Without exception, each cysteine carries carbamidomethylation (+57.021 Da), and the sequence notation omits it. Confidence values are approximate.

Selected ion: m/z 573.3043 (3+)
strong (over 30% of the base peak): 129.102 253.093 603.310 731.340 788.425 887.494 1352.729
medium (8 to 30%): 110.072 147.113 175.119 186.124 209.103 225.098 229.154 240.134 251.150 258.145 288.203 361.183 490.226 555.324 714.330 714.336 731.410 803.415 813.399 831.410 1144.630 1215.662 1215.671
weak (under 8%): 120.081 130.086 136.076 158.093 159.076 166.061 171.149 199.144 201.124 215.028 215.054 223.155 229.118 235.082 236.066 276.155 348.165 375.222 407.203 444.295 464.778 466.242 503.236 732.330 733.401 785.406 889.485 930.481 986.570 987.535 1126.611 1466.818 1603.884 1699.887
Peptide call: DHIHAGTVVGKLEGER [very high]
Modifications: none
Elemental formula: C73H120N24O24
Explained intensity: 69%
Backbone bonds with an ion: 12 of 15
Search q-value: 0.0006
Precursor neutral mass: 1716.891 Da
Cleavage: one end was not made by the enzyme
Peak identities:
175.119 → y1
361.183 → y3
490.226 → y4
603.310 → y5
731.410 → y6
788.425 → y7
887.494 → y8
986.570 → y9
1144.630 → y11
1215.671 → y12
1352.729 → y13
253.093 → b2
503.236 → b4
831.410 → b8
930.481 → b9
158.093 → y1-17
1126.611 → y11-18
235.082 → b2-18
348.165 → b3-18
714.330 → b7-18
813.399 → b8-18
407.203 → b8-18^2
225.098 → a2
803.415 → a8
159.076 → int. GT
171.149 → int. VV-28
186.124 → int. GK
199.144 → int. VV
201.124 → int. TV
209.103 → int. HA
223.155 → int. HI-28
240.134 → int. GTV-18
251.150 → int. HI
258.145 → int. GTV
110.072 → Imm-H

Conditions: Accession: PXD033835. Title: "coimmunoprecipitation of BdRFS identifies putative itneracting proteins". Organism of origin: Brachypodium distachyon. Protease: trypsin. The experiment used Q Exactive HF as its mass spectrometer. Where isotope peaks gave a fragment's charge, it was converted to its singly charged m/z.